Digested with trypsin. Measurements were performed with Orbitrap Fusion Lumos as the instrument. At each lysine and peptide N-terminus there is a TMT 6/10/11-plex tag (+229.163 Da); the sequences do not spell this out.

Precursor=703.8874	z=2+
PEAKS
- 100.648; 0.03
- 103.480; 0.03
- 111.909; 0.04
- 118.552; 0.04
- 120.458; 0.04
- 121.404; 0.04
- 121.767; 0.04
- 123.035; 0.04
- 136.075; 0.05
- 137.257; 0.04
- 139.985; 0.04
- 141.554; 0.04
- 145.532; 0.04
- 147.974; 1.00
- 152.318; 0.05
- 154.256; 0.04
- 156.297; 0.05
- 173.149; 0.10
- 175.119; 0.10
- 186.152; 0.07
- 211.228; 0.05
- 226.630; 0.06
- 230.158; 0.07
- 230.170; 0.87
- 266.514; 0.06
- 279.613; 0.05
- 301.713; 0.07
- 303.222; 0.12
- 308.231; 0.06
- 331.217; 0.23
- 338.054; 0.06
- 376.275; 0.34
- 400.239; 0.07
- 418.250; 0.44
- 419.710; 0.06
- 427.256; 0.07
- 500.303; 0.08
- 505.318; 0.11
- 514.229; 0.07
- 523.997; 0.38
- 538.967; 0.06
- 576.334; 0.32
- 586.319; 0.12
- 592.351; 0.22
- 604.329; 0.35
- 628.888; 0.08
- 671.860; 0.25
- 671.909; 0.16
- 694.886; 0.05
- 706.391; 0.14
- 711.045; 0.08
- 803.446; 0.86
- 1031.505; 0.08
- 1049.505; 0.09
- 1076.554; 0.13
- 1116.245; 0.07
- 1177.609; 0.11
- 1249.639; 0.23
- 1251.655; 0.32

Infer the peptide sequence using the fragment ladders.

The precursor at m/z 703.8874, charge 2+, has a neutral mass of 1405.760 Da.

y ladder as read from the C-terminus, with water plus a proton (19.018) as the base:
y1 376.275: +357.257 = K(+229.16)
y2 505.318: +129.043 = E
y3 592.351: +87.033 = S
y4 706.391: +114.040 = N
y5 803.446: +97.055 = P
y7 1076.554: +273.108 = tentatively S + W, order unknown
MH+ - last y ion: 330.21 = T with the terminal +229.16

Here is the b series, read from the N-terminus and starting from a proton (1.007):
b1 331.217: +330.210 = T with the terminal +229.16
b2 418.250: +87.033 = S
b3 604.329: +186.079 = W
b? 1031.505: +427.176 = a gap of unknown composition
MH+ less water exceeds the last b ion by 357.25, corresponding to K(+229.16)

It matches TSWPNSEK, which is 1405.761 Da by calculation.

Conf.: 99%
Identified fragments:
- tag ion, 230.17
- y5, 803.45
- b2, 418.25
- b3, 604.33
- y1, 376.28
- a3, 576.33
- b1, 331.22
- y3, 592.35
- y4, 706.39
- y7, 1076.55
- a1, 303.22
- b3-H2O, 586.32
- y2, 505.32
- b7, 1031.51
- b2-H2O, 400.24
- prec-H2O²⁺, 694.89